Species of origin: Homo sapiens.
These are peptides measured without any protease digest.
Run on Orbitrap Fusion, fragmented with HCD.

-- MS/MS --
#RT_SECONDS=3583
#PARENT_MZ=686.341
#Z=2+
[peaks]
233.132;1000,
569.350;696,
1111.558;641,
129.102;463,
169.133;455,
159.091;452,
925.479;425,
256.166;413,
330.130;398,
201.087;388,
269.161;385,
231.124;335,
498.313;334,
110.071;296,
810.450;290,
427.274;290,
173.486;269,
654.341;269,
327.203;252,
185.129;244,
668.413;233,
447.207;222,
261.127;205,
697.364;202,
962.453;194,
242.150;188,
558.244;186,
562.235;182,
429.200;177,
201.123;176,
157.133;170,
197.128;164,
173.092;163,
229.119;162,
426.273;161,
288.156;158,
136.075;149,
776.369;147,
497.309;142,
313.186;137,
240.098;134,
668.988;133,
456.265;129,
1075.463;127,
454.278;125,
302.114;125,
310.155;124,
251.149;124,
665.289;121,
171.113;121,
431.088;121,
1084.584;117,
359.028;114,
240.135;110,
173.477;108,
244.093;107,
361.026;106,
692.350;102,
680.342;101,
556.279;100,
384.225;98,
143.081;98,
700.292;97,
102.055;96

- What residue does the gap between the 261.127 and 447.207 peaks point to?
  The difference is 186.080, which corresponds to tryptophan (W), residue mass 186.079.

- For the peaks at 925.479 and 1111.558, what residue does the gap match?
  The step is 186.079; tryptophan (W) has residue mass 186.079 and matches it.

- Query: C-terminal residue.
  Leucine or isoleucine, written L/I.

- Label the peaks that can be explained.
  - y2, 269.161
- y4, 454.278
- y6, 697.364
- y7, 810.450
- y8, 925.479
- y9, 1111.558
- y9^2, 556.279
- b2, 261.127
- b3, 447.207
- b4, 562.235
- y2-18, 251.149
- y6-17, 680.342
- b2-64, 197.128
- b3-18, 429.200
- a2, 233.132
- parent-64^2, 654.341
- imm(E), 102.055
- imm(H), 110.071
- imm(W), 159.091

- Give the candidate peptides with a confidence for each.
  M(ox)LWDLNEGKHL (0.99)